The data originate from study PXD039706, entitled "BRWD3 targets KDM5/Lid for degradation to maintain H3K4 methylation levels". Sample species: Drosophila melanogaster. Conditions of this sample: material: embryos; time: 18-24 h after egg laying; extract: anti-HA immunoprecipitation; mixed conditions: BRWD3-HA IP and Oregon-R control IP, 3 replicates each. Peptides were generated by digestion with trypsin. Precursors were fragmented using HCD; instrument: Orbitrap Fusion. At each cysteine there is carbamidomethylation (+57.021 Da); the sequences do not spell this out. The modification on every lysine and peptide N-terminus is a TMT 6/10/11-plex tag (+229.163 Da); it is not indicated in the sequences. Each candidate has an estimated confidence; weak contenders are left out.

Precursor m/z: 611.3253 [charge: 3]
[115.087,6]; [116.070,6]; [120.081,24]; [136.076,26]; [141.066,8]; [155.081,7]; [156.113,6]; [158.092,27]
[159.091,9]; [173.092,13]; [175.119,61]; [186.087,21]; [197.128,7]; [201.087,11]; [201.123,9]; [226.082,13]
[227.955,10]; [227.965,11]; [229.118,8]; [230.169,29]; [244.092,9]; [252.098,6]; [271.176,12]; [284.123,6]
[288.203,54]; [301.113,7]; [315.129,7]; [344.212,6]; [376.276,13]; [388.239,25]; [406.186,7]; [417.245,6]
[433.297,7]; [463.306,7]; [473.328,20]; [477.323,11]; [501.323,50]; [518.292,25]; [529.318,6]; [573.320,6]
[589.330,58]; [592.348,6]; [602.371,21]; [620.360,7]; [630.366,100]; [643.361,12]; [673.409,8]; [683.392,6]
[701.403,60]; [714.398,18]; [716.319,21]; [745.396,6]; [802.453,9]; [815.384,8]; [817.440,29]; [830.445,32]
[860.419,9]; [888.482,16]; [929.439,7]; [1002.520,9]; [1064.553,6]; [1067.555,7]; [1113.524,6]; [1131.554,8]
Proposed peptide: GTLEAENADLATELR (high)
Modifications: only the fixed ones | Bonds covered: 12 of 14 | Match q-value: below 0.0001 | Order not shown by the fragments: G1-T2, D9-L10
Ions assigned:
- 155.08: int(AT-H2O)
- 158.09: y1-NH3
- 173.09: int(AT)
- 175.12: y1
- 186.09: int(NA)
- 201.09: int(EA)
- 201.12: int(DL-CO)
- 226.08: int(EN-H2O)
- 229.12: int(DL)
- 230.17: cleaved tag
- 244.09: int(EN)
- 271.18: y2-NH3
- 288.20: y2
- 301.11: int(NAD)
- 315.13: int(AEN)
- 388.24: b2
- 417.25: y3
- 473.33: a3
- 501.32: b3
- 518.29: y4
- 589.33: y5
- 602.37: a4
- 630.37: b4
- 673.41: a5
- 683.39: b5-H2O
- 701.40: b5
- 802.45: a6
- 817.44: y7
- 830.45: b6
- 888.48: y8
- 1002.52: y9
- 1113.52: b9-NH3
- 1131.55: y10